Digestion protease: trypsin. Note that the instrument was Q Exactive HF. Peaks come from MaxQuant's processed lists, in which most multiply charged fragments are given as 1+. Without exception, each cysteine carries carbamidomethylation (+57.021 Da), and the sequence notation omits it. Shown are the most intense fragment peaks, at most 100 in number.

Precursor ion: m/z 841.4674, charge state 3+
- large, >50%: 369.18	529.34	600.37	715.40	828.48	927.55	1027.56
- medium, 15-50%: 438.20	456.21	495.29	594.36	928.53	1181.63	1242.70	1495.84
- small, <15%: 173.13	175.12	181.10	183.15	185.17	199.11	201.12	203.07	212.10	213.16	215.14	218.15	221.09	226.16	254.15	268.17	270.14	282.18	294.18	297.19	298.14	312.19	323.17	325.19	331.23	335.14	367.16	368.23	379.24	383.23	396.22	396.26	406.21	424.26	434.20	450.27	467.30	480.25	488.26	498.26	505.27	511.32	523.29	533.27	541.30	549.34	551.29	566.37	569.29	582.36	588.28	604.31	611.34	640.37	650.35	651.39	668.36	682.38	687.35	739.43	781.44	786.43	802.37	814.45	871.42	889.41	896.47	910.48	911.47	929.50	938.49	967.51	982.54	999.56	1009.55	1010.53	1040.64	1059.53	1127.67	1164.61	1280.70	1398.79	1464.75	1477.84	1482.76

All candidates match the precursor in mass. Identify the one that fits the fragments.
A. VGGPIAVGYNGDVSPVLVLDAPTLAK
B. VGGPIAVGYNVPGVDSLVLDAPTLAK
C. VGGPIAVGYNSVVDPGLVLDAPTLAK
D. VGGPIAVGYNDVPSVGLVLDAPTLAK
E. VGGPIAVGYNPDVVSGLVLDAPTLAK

B.

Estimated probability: 99%
Assignments: 181.10 int PT-H2O; 185.17 int LV-CO; 199.11 int PT; 201.12 y2-NH3; 203.07 int DS; 212.10 int GGP; 213.16 int LV; 215.14 int TL; 218.15 y2; 221.09 int GY; 254.15 int VPG; 268.17 int GPI; 270.14 int APT; 282.18 int PIA; 294.18 int PTL-H2O; 312.19 int PTL; 325.19 int GGPI; 331.23 y3; 335.14 int GYN; 369.18 int PGVD; 383.23 int APTL; 396.26 a5; 424.26 b5; 434.20 int VGYN; 456.21 int PGVDS; 467.30 a6; 495.29 b6; 511.32 y5-H2O; 529.34 y5; 566.37 a7; 569.29 int PGVDSL; 582.36 y6-H2O; 594.36 b7; 600.37 y6; 651.39 b8; 715.40 y7; 814.45 b9; 828.48 y8; 910.48 b10-H2O; 911.47 b10-NH3; 927.55 y9; 999.56 a11; 1009.55 b11-H2O; 1010.53 b11-NH3; 1027.56 b11; 1040.64 y10; 1127.67 y11; 1164.61 b13-NH3; 1181.63 b13; 1242.70 y12; 1280.70 b14; 1398.79 y14; 1464.75 b16-H2O; 1477.84 y15-H2O; 1482.76 b16; 1495.84 y15